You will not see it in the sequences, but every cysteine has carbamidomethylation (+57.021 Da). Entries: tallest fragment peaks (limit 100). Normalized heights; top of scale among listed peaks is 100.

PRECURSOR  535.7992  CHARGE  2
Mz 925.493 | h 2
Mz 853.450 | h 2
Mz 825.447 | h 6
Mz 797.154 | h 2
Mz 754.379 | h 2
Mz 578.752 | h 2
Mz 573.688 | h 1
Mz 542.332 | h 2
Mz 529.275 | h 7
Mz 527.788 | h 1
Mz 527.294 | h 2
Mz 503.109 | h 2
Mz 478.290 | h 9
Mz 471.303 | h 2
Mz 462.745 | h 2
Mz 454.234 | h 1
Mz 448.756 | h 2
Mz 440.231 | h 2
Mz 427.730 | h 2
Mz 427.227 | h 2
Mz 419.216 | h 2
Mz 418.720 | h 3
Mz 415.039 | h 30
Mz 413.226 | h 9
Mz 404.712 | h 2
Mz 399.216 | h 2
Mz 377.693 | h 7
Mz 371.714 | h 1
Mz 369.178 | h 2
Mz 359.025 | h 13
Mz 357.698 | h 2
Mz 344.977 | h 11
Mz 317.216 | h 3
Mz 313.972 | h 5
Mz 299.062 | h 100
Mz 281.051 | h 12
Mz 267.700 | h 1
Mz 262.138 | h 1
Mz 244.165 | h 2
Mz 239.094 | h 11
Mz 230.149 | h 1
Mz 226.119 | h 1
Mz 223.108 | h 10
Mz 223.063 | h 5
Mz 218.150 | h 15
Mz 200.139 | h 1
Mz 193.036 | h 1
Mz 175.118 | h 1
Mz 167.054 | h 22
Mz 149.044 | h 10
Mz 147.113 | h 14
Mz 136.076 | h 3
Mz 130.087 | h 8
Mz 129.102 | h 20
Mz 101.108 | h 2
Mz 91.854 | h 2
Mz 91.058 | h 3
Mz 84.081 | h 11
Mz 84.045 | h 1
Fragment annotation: 147.113: y1 | 218.150: y2 | 317.216: y3 | 542.332: y5 | 478.290: y8 2+ | 529.275: b4 | 754.379: b6 | 377.693: b6 2+ | 853.450: b7 | 427.227: b7 2+ | 462.745: b8 2+ | 129.102: y1-H2O | 130.087: y1-NH3 | 200.139: y2-H2O | 369.178: b6-NH3 2+ | 418.720: b7-NH3 2+ | 454.234: b8-NH3 2+ | 527.294: precursor-NH3 2+ | 84.045: Imm-E-H2O | 84.081: Imm-K-NH3 | 101.108: Imm-K
Plausible peptides:
  DRKEPQVAK (almost certain, 98%)
Chemical formula: C45H79N15O15
Matched intensity: 28%
Bonds covered: 5 of 8
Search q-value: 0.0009
From protein: V-type proton ATPase catalytic subunit A (VMA1, P17255)
Location: 537-545
Order taken from the database: R2-E4, P5-Q6

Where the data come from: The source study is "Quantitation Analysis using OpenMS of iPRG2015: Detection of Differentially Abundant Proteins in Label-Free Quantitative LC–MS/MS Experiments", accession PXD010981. The sample is from Saccharomyces cerevisiae. Yeast tryptic digest (200 ng) spiked with six protein digests; reduced, iodoacetamide-alkylated, trypsin digested; 110 min C18 nanoLC gradient on Easy-nLC 1000; Q Exactive DDA top-10 HCD, profile mode. Sample conditions: strain: S288c (ATCC 204508); material: tryptic digest of whole cells with spiked-in protein digests; spike-in mixture: sample 1. Protease for the digest: trypsin. The peptide ions were fragmented by HCD; the mass spectrometer was Q Exactive.